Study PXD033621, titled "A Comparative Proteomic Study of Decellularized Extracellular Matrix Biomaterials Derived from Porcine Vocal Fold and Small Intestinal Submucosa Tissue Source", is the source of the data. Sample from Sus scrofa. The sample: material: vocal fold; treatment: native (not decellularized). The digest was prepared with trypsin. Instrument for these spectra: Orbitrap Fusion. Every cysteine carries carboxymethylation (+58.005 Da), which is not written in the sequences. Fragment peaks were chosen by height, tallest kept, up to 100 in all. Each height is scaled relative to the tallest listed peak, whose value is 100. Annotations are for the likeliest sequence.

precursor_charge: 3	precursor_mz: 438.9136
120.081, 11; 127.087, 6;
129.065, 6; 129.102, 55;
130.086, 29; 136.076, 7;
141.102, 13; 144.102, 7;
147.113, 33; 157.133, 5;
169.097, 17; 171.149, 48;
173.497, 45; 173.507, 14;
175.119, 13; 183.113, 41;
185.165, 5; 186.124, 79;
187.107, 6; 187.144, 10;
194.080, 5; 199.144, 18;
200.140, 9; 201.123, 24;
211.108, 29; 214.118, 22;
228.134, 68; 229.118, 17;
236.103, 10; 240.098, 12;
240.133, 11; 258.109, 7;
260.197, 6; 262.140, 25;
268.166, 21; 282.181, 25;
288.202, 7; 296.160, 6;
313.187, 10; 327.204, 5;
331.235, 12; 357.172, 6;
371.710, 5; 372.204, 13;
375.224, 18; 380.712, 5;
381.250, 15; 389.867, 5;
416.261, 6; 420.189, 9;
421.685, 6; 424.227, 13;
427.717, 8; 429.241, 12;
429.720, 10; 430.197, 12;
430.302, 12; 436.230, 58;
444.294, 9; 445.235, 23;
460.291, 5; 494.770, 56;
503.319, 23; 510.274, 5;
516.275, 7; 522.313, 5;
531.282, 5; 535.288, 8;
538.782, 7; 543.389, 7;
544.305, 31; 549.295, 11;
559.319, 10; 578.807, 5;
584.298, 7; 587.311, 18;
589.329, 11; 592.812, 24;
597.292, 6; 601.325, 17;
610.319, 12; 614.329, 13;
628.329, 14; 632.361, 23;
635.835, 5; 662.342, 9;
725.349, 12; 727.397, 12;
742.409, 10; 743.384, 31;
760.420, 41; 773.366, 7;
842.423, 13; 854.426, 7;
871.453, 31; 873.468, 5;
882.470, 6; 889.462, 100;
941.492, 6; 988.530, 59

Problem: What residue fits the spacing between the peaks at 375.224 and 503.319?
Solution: Gap: 128.095 | Match: lysine (K) | Residue mass: 128.095

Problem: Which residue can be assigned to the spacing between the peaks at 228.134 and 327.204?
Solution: Here the gap is 99.070, a match for valine (V) with its residue mass of 99.068.

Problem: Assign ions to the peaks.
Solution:
y1+: 147.113
y2+: 262.140
y3+: 375.224
y4+: 503.319
y5+: 632.361
y6+: 760.420
y6++: 380.712
y7+: 889.462
y7++: 445.235
y8+: 988.530
y8++: 494.770
y9++: 544.305
y10++: 601.325
b2+: 228.134
b3+: 327.204
y1-H2O+: 129.102
y1-NH3+: 130.086
y6-H2O+: 742.409
y6-H2O++: 371.710
y6-NH3++: 372.204
y7-H2O+: 871.453
y7-H2O++: 436.230
y10-NH3++: 592.812
b2-NH3+: 211.108
a2+: 200.140
int(VV-CO): 171.149
int(NV-CO): 186.124
int(VV): 199.144
int(VE-CO): 201.123
int(NV): 214.118
int(VE): 229.118
int(EQ-H2O): 240.098
int(EQ): 258.109
int(NVV): 313.187

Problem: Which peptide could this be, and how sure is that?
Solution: LNVVEQEKIDK
Certainty: 99%

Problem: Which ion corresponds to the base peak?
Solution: m/z 889.462 corresponds to y7+, i.e. the last 7 residues (EQEKIDK), charge 1+.

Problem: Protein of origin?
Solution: phosphopyruvate hydratase (A0A4X1W8R1), residues 237 to 247 (not unique: other genes encoding it, 5).